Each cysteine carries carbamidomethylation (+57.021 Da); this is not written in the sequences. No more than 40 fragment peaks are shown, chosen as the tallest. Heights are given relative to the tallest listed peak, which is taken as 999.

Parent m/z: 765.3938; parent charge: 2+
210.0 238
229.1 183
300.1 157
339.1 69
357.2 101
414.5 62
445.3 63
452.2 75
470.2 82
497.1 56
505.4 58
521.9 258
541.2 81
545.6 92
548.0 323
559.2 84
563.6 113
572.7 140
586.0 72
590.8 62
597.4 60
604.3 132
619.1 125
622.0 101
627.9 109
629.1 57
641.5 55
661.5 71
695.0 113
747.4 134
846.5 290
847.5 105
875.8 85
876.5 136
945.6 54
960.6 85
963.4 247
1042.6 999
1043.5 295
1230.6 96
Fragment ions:
b2	229.1
b3	300.1
y4-NH3	357.2
y5	445.3
b5-H2O	470.2
y11^2	521.9
y12^2	572.7
y7	661.5
y9	846.5
y9 M+1	847.5
y10	945.6
y11	1042.6
y11 M+1	1043.5
y13	1230.6
Ranking: {"IDASTPVGQTDAAGVK": "very strong"}
Mass error: -0.2 ppm | Bond coverage: 8 of 15 | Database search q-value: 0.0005 | Observed mass: 1528.773 Da | Termini: one end was not made by the enzyme | Residues the ladder does not order: I1-D2, G8-Q9, T10-D11, A12-K16

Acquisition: The protease here was trypsin. How were the spectra acquired? On Orbitrap Fusion, using HCD. MS2 resolution: low (0.5 m/z tolerance).